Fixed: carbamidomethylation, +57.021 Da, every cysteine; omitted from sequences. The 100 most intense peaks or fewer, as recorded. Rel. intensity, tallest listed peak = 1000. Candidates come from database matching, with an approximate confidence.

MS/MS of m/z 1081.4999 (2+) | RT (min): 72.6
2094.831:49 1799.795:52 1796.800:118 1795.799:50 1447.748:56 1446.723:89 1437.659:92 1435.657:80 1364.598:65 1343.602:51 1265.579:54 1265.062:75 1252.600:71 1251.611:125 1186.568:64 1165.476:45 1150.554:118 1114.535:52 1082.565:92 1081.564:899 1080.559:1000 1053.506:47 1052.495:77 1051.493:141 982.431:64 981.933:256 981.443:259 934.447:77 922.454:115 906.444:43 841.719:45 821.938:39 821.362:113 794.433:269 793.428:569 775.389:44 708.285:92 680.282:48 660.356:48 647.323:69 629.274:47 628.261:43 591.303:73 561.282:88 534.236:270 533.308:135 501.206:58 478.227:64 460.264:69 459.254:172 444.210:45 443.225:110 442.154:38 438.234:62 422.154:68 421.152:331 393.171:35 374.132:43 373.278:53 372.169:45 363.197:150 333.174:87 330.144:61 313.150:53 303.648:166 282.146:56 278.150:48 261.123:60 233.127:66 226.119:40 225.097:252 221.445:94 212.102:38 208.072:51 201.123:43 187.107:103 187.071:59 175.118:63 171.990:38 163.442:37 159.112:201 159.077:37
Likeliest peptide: LSPPSSSAASSYSFSDLN(+0.98)STR 70%
Observed mass: 2160.985 Da
Interpreted peaks: 981.443 is y19^2+, 363.197 is y3, 1435.657 is y13, 591.303 is y5, 1364.598 is y12, 478.227 is y4, 175.118 is y1, 1799.795 is b18, 201.123 is b2

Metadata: The study covers Caenorhabditis elegans and Homo sapiens. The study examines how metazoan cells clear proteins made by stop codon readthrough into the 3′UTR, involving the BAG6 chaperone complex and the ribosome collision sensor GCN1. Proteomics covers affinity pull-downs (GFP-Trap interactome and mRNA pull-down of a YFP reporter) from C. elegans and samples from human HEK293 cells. Peptides were produced with trypsin as the protease. The instrument in this experiment was Q Exactive HF; ions were fragmented by HCD.